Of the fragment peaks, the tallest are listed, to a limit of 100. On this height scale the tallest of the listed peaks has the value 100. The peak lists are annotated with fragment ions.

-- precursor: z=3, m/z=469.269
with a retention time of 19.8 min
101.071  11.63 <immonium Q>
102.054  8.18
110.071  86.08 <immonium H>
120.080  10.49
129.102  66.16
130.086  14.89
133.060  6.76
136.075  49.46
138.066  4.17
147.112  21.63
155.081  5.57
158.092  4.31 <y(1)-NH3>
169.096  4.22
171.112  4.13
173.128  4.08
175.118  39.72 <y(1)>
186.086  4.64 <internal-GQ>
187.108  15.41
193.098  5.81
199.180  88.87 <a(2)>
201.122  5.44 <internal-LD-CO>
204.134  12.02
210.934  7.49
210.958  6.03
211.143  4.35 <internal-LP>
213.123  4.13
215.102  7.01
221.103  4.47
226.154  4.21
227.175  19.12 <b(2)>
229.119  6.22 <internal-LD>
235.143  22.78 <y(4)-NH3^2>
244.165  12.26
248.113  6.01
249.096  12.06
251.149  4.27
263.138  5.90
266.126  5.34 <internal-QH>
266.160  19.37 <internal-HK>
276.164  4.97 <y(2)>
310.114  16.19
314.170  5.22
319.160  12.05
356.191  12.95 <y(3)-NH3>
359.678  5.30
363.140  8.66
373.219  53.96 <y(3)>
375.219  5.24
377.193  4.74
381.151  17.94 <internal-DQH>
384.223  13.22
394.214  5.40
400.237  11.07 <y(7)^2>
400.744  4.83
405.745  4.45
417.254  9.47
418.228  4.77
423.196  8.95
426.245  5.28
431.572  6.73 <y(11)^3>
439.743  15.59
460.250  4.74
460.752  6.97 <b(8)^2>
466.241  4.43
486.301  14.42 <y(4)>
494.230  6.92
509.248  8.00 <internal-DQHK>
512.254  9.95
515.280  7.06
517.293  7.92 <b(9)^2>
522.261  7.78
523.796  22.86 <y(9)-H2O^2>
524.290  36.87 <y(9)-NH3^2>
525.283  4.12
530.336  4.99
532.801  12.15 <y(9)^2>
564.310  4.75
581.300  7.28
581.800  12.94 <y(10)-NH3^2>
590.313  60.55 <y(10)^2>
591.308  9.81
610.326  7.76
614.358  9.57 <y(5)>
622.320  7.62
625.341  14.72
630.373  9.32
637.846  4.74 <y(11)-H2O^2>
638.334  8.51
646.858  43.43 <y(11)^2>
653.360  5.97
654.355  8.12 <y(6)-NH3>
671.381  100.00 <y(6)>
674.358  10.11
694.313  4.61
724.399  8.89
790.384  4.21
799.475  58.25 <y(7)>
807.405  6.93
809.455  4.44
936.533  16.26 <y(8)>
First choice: LLDQHKGQLPTR, 0.99
Mods: none
Intensity explained: 59%
Cleavages seen: 11 of 11
Precursor neutral mass: 1404.785 Da

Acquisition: For digestion, trypsin was used. Spectra from Q Exactive HF.